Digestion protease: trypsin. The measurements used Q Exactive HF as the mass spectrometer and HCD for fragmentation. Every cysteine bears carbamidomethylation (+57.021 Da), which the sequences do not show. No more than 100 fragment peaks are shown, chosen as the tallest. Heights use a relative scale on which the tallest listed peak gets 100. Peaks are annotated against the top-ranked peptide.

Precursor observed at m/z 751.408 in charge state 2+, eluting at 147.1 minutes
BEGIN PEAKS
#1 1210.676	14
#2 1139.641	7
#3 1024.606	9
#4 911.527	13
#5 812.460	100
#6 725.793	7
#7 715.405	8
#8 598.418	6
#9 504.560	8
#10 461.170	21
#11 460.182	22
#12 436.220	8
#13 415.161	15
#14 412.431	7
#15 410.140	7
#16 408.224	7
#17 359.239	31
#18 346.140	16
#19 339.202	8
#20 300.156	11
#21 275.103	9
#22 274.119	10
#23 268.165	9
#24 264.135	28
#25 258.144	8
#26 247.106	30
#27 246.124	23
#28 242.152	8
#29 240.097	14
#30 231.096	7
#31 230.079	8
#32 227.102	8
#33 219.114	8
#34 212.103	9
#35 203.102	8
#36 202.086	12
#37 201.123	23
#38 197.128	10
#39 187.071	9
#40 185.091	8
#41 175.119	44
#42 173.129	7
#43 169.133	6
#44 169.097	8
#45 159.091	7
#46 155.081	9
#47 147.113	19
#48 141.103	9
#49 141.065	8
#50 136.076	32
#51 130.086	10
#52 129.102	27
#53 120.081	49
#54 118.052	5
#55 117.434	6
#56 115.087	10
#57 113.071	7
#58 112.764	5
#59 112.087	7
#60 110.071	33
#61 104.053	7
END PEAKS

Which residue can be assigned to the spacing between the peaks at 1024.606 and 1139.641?
Here the gap is 115.035, a match for aspartate (D) with its residue mass of 115.027.

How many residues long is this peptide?
Number of residues: 14.

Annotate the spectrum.
- y8, 812.46
- y1, 175.12
- imm. Y, 136.08
- y3, 359.24
- a2, 264.14
- b4-H2O, 460.18
- b4-NH3, 461.17
- b3-NH3, 346.14
- y12, 1210.68
- y9, 911.53
- internal ADL, 300.16
- internal VP, 197.13
- b2-H2O, 274.12
- y10, 1024.61
- b2-NH3, 275.10
- internal PGL, 268.17
- internal AD, 187.07
- internal PG, 155.08
- internal PGLA, 339.20
- y7, 715.41
- internal GLA, 242.15
- y11, 1139.64
- imm. R-NH3, 112.09
- internal VP-CO, 169.13

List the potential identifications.
QYADLVPGLADLAR
Est. probability: 0.99